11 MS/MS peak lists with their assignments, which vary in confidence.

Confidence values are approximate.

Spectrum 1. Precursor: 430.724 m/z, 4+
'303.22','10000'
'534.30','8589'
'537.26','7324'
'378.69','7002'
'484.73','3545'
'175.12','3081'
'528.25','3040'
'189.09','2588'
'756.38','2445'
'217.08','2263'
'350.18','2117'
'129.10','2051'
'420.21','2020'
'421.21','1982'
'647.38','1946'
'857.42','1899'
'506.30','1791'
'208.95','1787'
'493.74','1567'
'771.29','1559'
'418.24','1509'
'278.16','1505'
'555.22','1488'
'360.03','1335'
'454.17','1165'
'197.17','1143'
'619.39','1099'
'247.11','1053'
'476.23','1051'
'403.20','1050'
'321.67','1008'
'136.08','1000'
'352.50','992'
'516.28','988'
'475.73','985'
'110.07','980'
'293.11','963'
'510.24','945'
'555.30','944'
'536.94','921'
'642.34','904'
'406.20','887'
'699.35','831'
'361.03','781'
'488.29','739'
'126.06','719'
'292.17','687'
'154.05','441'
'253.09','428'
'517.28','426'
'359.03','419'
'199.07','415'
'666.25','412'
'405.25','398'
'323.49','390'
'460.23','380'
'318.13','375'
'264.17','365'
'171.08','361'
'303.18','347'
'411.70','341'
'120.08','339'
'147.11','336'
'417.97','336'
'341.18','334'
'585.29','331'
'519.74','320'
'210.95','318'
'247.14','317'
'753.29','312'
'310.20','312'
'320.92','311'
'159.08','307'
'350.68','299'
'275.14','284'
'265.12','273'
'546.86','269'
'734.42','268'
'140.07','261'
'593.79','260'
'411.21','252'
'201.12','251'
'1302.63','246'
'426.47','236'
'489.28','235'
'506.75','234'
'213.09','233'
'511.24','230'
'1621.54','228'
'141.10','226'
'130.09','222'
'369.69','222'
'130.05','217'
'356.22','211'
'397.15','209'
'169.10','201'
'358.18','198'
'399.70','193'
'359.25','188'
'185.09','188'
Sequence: KYELISETGGSHDKR - 0.99
Matched peaks:
175.12	y1
303.22	y2
418.24	y3
555.30	y4
278.16	y4^2+
642.34	y5
321.67	y5^2+
699.35	y6
350.18	y6^2+
756.38	y7
378.69	y7^2+
857.42	y8
493.74	y9^2+
537.26	y10^2+
292.17	b2
421.21	b3
534.30	b4
647.38	b5
734.42	b6
1302.63	b12
341.18	y6-18^2+
369.69	y7-18^2+
420.21	y8-18^2+
484.73	y9-18^2+
528.25	y10-18^2+
275.14	b2-17
403.20	b3-18
516.28	b4-18
264.17	a2
506.30	a4
619.39	a5
426.47	precursor-17^4+
159.08	int TG
189.09	int SE-28
199.07	int SE-18
201.12	int IS
217.08	int SE
253.09	int HD
265.12	int YE-28
293.11	int YE
318.13	int SET
356.22	int ELI
397.15	int GSHD
406.20	int YEL
110.07	immonium H
136.08	immonium Y

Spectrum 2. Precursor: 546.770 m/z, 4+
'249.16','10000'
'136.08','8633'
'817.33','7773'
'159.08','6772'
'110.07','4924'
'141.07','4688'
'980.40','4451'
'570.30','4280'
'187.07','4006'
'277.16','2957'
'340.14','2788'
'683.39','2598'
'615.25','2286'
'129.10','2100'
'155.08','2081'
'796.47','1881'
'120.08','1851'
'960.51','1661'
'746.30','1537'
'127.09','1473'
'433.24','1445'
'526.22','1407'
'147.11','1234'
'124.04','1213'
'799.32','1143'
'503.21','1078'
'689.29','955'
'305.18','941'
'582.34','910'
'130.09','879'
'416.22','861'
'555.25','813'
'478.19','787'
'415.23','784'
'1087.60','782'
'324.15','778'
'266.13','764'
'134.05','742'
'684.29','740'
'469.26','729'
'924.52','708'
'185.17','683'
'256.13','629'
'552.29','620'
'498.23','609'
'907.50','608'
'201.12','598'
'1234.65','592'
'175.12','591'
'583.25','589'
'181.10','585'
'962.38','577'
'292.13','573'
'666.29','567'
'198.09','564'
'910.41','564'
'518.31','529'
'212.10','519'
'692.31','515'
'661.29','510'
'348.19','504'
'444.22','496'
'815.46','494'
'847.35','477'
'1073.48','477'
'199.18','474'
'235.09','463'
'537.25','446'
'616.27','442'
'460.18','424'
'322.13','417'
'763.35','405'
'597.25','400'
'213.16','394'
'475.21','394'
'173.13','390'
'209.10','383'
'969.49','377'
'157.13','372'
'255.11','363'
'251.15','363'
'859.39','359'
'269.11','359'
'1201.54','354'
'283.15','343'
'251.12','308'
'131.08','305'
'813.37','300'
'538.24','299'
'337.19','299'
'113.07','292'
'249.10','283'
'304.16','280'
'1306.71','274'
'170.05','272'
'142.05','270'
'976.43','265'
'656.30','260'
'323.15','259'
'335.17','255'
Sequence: GEPGTN[Deamidated]GQHAFYQLIHQGTK - 0.75; or GEPGTNGQ[Deamidated]HAFYQLIHQGTK - 0.15; or GEPGTNGQHAFYQLIHQGTK via the M+1 peak - 0.05
Matched peaks under the best match:
147.11	y1
305.18	y3
433.24	y4
570.30	y5
683.39	y6
796.47	y7
924.52	y8
1087.60	y9
1234.65	y10
187.07	b2
129.10	y1-18
130.09	y1-17
415.23	y4-18
416.22	y4-17
552.29	y5-18
907.50	y8-17
159.08	a2
256.13	a3
323.15	int GQH
110.07	immonium H
120.08	immonium F
136.08	immonium Y

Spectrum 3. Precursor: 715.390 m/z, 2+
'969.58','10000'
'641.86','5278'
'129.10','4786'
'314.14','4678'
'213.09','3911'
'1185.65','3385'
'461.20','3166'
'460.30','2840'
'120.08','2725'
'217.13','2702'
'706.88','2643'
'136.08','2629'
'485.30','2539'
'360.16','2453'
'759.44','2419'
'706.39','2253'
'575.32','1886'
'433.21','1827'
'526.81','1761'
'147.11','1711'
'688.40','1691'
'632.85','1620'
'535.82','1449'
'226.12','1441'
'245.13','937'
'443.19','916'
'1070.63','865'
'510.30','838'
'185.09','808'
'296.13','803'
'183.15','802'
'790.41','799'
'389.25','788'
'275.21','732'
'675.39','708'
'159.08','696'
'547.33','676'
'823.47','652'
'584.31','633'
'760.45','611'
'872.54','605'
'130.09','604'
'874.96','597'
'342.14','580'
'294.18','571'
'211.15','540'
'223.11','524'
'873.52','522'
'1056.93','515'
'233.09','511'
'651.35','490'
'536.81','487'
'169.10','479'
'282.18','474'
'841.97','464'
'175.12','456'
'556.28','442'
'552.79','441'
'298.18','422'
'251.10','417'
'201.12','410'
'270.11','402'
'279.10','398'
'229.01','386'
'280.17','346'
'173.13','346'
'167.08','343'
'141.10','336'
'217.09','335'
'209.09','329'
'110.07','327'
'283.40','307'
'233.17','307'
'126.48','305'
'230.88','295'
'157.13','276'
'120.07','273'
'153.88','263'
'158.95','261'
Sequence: FPDTPLALDANKK - 0.99
Matched peaks:
147.11	y1
275.21	y2
389.25	y3
460.30	y4
575.32	y5
688.40	y6
759.44	y7
872.54	y8
969.58	y9
485.30	y9^2+
1070.63	y10
535.82	y10^2+
1185.65	y11
641.86	y12^2+
245.13	b2
360.16	b3
461.20	b4
129.10	y1-18
130.09	y1-17
526.81	y10-18^2+
632.85	y12-18^2+
342.14	b3-18
443.19	b4-18
217.13	a2
433.21	a4
706.39	precursor-18^2+
706.88	precursor-17^2+
183.15	int PL-28
185.09	int PD-28
211.15	int PL
213.09	int PD
217.09	int DT
282.18	int PLA
296.13	int PDT-18
314.14	int PDT
510.30	int PLALD
120.08	immonium F

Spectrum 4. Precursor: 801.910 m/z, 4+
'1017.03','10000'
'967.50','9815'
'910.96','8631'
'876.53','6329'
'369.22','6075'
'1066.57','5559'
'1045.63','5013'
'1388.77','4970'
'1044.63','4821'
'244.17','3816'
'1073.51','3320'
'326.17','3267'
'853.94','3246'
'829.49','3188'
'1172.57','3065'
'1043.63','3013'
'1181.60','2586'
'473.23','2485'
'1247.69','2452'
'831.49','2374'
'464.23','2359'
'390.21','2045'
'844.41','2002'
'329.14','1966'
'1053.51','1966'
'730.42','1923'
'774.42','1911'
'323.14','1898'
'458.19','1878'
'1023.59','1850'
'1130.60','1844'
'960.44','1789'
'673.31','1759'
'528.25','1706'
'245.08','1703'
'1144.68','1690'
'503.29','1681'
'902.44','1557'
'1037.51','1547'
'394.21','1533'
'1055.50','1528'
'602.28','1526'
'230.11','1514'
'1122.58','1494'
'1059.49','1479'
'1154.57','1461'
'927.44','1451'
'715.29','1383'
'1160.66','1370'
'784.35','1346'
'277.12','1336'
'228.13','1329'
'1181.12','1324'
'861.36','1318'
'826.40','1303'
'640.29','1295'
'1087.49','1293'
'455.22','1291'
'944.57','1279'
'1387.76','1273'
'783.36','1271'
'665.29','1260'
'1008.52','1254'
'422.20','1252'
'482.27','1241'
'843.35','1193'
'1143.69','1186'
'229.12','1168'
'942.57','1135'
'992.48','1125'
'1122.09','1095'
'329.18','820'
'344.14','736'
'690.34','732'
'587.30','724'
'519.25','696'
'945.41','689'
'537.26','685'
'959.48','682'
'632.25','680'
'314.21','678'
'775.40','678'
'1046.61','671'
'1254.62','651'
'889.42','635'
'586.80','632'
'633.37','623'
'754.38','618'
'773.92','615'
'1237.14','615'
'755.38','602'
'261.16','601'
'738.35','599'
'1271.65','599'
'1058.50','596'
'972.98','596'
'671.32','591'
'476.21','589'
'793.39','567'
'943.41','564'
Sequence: IVTGTDEQTQVVLNC[Carbamidomethyl]DALSHFPALLTHPK - 0.99
Matched peaks:
244.17	y2
482.27	y4
876.53	y8
1023.59	y9
1160.66	y10
1247.69	y11
773.92	y14^2+
853.94	y15^2+
910.96	y16^2+
967.50	y17^2+
1017.03	y18^2+
1066.57	y19^2+
1130.60	y20^2+
1181.12	y21^2+
314.21	b3
587.30	b6
844.41	b8
1073.51	b10
1172.57	b11
1271.65	b12
503.29	y9-18^2+
902.44	y16-17^2+
1008.52	y18-17^2+
1122.09	y20-17^2+
826.40	b8-18
927.44	b9-18
1055.50	b10-18
1154.57	b11-18
1254.62	b12-17
228.13	int QV
230.11	int QT
245.08	int DE
329.18	int TQV
633.37	int PALLTH

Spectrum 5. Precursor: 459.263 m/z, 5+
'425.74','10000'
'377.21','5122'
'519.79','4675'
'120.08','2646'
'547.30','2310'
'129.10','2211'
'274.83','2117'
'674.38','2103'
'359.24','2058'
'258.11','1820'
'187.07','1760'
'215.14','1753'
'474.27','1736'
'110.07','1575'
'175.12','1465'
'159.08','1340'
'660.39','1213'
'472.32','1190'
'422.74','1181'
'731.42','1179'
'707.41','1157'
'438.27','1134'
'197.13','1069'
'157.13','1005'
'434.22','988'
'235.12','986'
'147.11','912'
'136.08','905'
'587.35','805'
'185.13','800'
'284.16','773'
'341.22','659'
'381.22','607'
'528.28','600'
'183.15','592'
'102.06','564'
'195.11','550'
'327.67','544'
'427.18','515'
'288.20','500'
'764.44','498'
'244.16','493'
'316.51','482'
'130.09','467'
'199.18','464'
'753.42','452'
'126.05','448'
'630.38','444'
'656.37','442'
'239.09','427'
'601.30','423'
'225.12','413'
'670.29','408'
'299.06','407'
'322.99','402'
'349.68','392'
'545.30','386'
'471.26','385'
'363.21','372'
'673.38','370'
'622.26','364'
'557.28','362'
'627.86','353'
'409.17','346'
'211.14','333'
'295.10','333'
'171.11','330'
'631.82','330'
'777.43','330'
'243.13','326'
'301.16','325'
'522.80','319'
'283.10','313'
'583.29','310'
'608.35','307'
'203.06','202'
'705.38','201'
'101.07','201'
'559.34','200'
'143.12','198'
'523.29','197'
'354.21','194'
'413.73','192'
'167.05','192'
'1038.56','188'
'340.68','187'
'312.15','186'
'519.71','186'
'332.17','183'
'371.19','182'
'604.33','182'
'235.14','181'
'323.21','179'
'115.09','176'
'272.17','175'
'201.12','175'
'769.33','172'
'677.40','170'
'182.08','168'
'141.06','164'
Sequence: REEIKPPPPPLPPHPATPPPK - 0.99
Matched peaks:
147.11	y1
244.16	y2
341.22	y3
171.11	y3^2+
438.27	y4
707.41	y7
354.21	y7^2+
422.74	y8^2+
471.26	y9^2+
1038.56	y10
519.79	y10^2+
673.38	y13^2+
528.28	b4
656.37	b5
753.42	b6
377.21	b6^2+
425.74	b7^2+
284.16	b7^3+
474.27	b8^2+
316.51	b8^3+
522.80	b9^2+
627.86	b11^2+
129.10	y1-18
130.09	y1-17
323.21	y3-18
413.73	y8-18^2+
183.15	int PL-28
195.11	int PP
211.14	int PL
215.14	int EI-28
225.12	int EI-18
235.12	int PH
243.13	int EI
332.17	int PPH
601.30	int PPHPAT
102.06	immonium E
110.07	immonium H

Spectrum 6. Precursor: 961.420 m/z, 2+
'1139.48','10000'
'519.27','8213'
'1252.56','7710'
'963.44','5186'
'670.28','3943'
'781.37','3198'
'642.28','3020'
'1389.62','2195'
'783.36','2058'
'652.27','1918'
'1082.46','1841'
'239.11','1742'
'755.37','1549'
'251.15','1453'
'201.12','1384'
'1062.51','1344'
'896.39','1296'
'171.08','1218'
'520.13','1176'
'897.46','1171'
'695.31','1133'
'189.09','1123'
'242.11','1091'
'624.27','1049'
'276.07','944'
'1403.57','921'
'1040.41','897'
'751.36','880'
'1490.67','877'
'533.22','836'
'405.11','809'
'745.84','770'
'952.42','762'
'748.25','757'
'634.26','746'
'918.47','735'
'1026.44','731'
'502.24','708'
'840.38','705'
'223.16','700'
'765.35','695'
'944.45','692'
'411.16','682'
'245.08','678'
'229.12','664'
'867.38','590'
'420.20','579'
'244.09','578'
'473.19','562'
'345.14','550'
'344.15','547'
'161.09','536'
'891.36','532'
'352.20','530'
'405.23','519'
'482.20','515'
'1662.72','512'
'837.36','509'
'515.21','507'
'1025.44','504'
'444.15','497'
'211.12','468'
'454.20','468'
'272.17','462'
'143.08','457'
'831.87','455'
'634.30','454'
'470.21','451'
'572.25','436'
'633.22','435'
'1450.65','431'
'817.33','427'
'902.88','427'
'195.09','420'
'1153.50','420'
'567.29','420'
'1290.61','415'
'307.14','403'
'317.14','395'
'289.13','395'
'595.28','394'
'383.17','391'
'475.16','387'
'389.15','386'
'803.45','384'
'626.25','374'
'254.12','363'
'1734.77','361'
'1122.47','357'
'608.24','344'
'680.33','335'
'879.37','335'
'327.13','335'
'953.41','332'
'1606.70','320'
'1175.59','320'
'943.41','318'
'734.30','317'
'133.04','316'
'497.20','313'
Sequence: STAGDTHLGGEDFDNRMV - 0.99
Matched peaks:
405.23	y3
519.27	y4
634.30	y5
781.37	y6
896.39	y7
1025.44	y8
1082.46	y9
1139.48	y10
1252.56	y11
1389.62	y12
695.31	y12^2+
1490.67	y13
745.84	y13^2+
1662.72	y15
831.87	y15^2+
867.38	y16^2+
189.09	b2
317.14	b4
533.22	b6
670.28	b7
783.36	b8
840.38	b9
1026.44	b11
1403.57	b14
837.36	b16^2+
902.88	b17^2+
502.24	y4-17
879.37	y7-17
171.08	b2-18
242.11	b3-18
515.21	b6-18
652.27	b7-18
765.35	b8-18
161.09	a2
642.28	a7
755.37	a8
952.42	precursor-18^2+
211.12	int TH-28
223.16	int HL-28
239.11	int TH
244.09	int AGD
245.08	int ED
251.15	int HL
345.14	int TAGD
352.20	int THL
411.16	int GDTH

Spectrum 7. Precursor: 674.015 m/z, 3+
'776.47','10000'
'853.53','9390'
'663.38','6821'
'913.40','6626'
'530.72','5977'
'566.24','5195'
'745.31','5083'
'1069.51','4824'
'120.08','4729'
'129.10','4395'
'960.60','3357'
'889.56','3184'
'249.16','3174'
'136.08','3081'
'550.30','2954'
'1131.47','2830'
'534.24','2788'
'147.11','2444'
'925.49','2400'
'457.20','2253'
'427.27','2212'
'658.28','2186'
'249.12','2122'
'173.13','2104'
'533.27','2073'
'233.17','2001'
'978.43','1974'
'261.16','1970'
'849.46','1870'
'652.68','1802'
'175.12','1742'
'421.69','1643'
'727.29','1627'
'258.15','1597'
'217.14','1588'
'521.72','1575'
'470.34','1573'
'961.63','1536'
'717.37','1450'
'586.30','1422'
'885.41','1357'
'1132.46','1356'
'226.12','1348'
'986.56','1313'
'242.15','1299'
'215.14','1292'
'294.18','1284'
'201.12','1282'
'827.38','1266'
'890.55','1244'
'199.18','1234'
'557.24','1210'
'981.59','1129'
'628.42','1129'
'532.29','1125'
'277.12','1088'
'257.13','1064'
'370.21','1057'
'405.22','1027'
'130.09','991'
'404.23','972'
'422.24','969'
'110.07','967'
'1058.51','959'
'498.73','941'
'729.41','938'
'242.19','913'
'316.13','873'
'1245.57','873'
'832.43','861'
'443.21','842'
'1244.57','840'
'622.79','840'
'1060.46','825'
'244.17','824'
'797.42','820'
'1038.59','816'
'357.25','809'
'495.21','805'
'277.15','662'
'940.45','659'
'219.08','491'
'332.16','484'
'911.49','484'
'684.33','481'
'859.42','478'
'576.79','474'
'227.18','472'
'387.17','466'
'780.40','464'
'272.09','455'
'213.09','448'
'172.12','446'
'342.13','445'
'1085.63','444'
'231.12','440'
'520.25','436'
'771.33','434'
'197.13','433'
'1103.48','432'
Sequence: AADREDSPAM[Oxidation]ALLLQQFK - 0.99
Matched peaks:
147.11	y1
294.18	y2
422.24	y3
550.30	y4
663.38	y5
776.47	y6
889.56	y7
960.60	y8
658.28	b6
745.31	b7
421.69	b8^2+
913.40	b9
457.20	b9^2+
1060.46	b10
530.72	b10^2+
1131.47	b11
566.24	b11^2+
1244.57	b12
622.79	b12^2+
129.10	y1-18
130.09	y1-17
277.15	y2-17
404.23	y3-18
405.22	y3-17
532.29	y4-18
533.27	y4-17
727.29	b7-18
521.72	b10-18^2+
557.24	b11-18^2+
885.41	a9
1103.48	a11
652.68	precursor-64^3+
199.18	int LL-28
219.08	int AM[Oxidation]
227.18	int LL
242.15	int LQ
257.13	int QQ
316.13	int PAM[Oxidation]
332.16	int M[Oxidation]AL
370.21	int LQQ
387.17	int PAM[Oxidation]A
120.08	immonium F
1245.57	b12 isotope

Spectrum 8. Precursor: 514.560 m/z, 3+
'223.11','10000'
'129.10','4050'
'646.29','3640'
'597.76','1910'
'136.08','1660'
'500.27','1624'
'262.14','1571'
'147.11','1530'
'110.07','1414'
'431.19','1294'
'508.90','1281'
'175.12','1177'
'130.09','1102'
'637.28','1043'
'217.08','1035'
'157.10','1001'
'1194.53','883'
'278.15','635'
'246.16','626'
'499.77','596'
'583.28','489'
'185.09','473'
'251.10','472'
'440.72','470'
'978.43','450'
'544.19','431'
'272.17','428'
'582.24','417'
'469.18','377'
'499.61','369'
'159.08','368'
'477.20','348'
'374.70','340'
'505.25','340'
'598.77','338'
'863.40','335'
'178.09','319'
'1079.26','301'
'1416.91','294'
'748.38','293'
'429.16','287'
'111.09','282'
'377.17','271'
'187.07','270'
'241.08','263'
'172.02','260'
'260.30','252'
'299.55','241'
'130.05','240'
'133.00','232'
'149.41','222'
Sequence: SYPSEDDDKKDDK - 0.99
Matched peaks:
147.11	y1
262.14	y2
377.17	y3
748.38	y6
374.70	y6^2+
863.40	y7
978.43	y8
1194.53	y10
597.76	y10^2+
646.29	y11^2+
431.19	y11^3+
251.10	b2
129.10	y1-18
130.09	y1-17
637.28	y11-18^2+
223.11	a2
157.10	int PS-28
185.09	int PS
217.08	int SE
429.16	int PSED
477.20	int YPSE
544.19	int PSEDD
136.08	immonium Y

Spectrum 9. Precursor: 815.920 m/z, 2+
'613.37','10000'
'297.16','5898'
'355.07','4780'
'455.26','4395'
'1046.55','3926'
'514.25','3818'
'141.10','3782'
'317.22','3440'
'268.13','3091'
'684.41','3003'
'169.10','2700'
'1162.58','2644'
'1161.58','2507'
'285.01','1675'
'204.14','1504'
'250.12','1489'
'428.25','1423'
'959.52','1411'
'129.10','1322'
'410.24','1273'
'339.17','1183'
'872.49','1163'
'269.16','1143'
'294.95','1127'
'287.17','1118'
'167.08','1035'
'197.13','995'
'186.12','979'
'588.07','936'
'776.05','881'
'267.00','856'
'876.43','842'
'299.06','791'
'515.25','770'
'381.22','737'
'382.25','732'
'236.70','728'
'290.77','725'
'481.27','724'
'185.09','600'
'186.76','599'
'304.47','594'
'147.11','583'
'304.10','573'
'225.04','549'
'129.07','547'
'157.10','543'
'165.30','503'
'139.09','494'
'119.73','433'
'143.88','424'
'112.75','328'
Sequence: APSTLDSSSTAPAQLGK - 0.99
Matched peaks:
147.11	y1
204.14	y2
317.22	y3
613.37	y6
684.41	y7
872.49	y9
959.52	y10
1046.55	y11
1161.58	y12
169.10	b2
129.10	y1-18
186.12	y2-18
428.25	y4-17
339.17	b4-18
141.10	a2
157.10	int PS-28
167.08	int PS-18
185.09	int PS
297.16	int PAQ
410.24	int PAQL
514.25	int PSTLD

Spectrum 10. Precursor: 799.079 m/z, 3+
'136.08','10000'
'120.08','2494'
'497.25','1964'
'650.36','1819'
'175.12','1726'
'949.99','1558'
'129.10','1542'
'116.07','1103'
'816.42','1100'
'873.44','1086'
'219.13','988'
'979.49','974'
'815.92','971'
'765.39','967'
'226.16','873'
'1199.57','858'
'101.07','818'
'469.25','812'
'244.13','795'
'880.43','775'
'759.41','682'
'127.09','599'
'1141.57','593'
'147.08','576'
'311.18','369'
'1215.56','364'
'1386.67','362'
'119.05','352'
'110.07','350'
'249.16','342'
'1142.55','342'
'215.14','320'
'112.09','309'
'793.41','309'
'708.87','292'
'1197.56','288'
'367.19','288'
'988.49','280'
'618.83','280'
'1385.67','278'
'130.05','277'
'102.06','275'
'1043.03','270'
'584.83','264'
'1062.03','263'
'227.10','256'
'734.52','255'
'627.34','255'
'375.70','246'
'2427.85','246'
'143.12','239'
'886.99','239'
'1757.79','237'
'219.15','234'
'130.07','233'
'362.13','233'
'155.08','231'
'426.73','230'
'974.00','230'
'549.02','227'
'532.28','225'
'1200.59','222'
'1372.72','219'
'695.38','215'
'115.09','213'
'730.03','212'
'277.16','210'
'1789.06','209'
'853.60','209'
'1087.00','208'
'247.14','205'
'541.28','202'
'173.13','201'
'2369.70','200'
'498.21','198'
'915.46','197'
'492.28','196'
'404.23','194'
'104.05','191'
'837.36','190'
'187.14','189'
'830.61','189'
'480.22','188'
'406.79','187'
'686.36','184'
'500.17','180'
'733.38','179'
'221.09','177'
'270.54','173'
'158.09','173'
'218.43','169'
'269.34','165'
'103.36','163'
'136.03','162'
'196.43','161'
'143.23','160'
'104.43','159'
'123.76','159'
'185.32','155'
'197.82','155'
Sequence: PGRGEPRFISVGYVDDTQFVR - 0.99
Matched peaks:
175.12	y1
650.36	y5
765.39	y6
880.43	y7
979.49	y8
1142.55	y9
1199.57	y10
1385.67	y12
949.99	y16^2+
1043.03	y18^2+
155.08	b2
311.18	b3
497.25	b5
375.70	b7^2+
627.34	b12^2+
708.87	b13^2+
815.92	b15^2+
873.44	b16^2+
158.09	y1-17
404.23	y3-17
480.22	b5-17
733.38	b7-17
367.19	b7-17^2+
618.83	b12-17^2+
127.09	a2
469.25	a5
793.41	precursor-17^3+
219.15	int FV-28
221.09	int GY
227.10	int EP
244.13	int SVG
247.14	int FV
101.07	immonium Q
102.06	immonium E
112.09	immonium R-17
120.08	immonium F
136.08	immonium Y
816.42	b15^2+ isotope
1386.67	y12 isotope

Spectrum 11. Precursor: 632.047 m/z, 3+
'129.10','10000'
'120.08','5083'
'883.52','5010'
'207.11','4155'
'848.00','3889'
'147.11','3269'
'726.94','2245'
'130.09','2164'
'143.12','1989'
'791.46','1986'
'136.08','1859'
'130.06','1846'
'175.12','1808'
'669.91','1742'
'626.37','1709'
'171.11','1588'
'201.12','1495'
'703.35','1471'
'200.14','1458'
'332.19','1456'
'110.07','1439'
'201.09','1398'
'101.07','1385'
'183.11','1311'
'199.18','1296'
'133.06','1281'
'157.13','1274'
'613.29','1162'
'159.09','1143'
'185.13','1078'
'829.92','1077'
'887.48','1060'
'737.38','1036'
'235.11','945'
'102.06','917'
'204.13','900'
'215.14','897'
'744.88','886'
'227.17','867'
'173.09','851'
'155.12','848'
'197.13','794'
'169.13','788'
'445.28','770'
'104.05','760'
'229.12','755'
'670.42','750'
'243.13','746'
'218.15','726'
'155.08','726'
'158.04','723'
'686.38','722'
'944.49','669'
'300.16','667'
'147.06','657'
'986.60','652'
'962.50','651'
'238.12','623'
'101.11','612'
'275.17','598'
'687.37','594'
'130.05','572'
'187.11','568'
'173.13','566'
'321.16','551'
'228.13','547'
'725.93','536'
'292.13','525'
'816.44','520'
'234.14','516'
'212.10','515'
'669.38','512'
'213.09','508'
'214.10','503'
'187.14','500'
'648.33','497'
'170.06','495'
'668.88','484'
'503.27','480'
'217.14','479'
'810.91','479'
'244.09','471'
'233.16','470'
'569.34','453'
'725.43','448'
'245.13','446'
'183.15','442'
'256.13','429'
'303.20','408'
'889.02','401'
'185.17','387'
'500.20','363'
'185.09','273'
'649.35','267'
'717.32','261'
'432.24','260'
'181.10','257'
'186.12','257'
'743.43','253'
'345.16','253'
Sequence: KALENPVRPFLAILGGAK - 0.99
Matched peaks:
147.11	y1
218.15	y2
275.17	y3
332.19	y4
445.28	y5
986.60	y10
669.91	y13^2+
726.94	y14^2+
791.46	y15^2+
848.00	y16^2+
883.52	y17^2+
200.14	b2
668.88	b12^2+
725.43	b13^2+
129.10	y1-18
130.09	y1-17
201.12	y2-17
183.11	b2-17
101.11	a1
626.37	precursor-17^3+
228.13	int LGG
102.06	immonium E
120.08	immonium F
669.38	b12^2+ isotope
725.93	b13^2+ isotope

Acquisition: Sample from Homo sapiens. The fragments were produced by HCD.